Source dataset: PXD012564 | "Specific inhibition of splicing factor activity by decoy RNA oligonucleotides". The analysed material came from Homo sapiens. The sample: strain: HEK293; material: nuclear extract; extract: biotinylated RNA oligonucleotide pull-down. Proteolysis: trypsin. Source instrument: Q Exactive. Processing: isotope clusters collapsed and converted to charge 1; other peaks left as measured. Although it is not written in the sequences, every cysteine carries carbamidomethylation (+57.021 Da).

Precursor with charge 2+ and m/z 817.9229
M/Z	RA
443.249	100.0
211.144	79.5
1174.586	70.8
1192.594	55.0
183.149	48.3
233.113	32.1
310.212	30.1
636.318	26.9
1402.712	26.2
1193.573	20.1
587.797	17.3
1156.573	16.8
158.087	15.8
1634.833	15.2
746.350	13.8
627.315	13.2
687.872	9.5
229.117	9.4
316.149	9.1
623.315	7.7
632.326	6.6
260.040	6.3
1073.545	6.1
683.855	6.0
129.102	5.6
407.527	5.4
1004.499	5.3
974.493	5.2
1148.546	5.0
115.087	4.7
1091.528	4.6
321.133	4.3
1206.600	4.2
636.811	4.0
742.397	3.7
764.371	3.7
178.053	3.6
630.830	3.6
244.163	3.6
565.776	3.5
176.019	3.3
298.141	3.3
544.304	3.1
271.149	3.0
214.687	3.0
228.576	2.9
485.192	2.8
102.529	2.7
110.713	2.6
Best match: IDSIPHLNNSTPLVD (prob. 0.99)
Modified residues: none | Formula: C71H115N19O25 | Calculated mass: 1633.8312 Da | Precursor mass error: +0.1 ppm | Explained intensity: 75% | Bond coverage: 7 of 14 | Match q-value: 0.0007 | Organism: Homo sapiens | Termini: one end was not made by the enzyme | Residues the ladder does not order: I1-D2, P5-N9, P12-L13, V14-D15
Assigned peaks: 233.113 y2 | 443.249 y4 | 544.304 y5 | 1206.600 y11 | 229.117 b2 | 316.149 b3 | 1004.499 b9 | 1091.528 b10 | 1192.594 b11 | 1402.712 b13 | 298.141 b3-H2O | 1073.545 b10-H2O | 1174.586 b11-H2O | 587.797 b11-H2O++ | 636.318 b12-H2O++ | 636.811 b12-NH3++ | 742.397 b14-H2O++ | 1634.833 precursor | 183.149 IP-CO internal | 211.144 IP internal | 310.212 PLV internal